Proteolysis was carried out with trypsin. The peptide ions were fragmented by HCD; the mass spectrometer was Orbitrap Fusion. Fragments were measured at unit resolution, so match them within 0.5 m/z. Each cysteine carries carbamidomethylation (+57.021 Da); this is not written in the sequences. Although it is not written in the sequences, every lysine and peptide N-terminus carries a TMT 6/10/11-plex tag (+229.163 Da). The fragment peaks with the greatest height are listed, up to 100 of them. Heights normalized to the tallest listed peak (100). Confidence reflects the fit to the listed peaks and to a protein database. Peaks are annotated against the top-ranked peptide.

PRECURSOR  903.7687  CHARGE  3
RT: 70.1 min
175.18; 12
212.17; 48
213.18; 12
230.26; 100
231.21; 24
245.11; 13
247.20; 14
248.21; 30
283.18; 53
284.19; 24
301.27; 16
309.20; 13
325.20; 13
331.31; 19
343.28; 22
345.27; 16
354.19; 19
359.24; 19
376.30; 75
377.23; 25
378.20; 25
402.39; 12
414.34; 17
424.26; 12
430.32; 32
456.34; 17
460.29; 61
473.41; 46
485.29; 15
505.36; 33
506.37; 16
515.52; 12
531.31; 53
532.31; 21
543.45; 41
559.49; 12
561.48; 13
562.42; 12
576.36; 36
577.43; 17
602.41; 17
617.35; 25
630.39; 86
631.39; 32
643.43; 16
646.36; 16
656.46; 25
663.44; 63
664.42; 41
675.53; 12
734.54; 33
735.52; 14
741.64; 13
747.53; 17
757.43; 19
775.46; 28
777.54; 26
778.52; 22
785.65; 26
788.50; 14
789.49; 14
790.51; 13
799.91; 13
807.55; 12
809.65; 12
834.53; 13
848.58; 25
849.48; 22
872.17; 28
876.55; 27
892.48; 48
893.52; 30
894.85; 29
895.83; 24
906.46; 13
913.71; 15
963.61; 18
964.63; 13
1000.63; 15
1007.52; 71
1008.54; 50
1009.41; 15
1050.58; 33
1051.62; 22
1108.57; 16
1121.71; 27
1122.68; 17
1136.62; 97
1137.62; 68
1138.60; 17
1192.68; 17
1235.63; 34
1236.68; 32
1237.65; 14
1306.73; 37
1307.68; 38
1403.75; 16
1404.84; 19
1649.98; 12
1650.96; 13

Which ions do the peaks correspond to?
376.30 y1
505.36 y2
576.36 y3
663.44 y4
734.54 y5
848.58 y6
963.61 y7
1050.58 y8
1121.71 y9
561.48 y9^2
1192.68 y10
1306.73 y11
345.27 b1
460.29 b2
531.31 b3
630.39 b4
777.54 b5
892.48 b6
1007.52 b7
1136.62 b8
1235.63 b9
602.41 a4
1108.57 a8
1403.75 y12 or b11
377.23 y1+i
532.31 b3+i
577.43 y3+i
631.39 b4+i
735.52 y5+i
893.52 b6+i
964.63 y7+i
1008.54 b7+i
1051.62 y8+i
1122.68 y9+i
1137.62 b8+i
1236.68 b9+i

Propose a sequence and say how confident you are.
1. DDAVFDDEVAPNAASDNASAEK (secure, 99%)